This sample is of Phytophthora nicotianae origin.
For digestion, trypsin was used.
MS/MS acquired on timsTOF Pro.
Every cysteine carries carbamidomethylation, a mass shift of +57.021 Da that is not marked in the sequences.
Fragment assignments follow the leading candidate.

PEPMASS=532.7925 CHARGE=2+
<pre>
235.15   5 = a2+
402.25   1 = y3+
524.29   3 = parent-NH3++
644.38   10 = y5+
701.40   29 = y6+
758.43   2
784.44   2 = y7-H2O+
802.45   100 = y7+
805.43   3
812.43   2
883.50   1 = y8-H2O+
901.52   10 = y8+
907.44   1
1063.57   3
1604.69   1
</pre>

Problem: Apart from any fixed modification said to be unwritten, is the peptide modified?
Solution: No modifications to list.

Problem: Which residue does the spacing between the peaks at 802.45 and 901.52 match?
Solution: With a residue mass of 99.07, valine (V) matches the gap of 99.07.

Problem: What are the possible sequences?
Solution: YVTGIENIR 0.99

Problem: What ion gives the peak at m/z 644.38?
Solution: The peak at m/z 644.38 belongs to y5+, i.e. the last 5 residues (IENIR), charge 1+.

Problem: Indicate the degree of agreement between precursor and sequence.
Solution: Compared with the calculated m/z (532.7904), the error amounts to +4.0 ppm.

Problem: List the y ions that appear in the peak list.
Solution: y3, y5, y6, y7 and y8.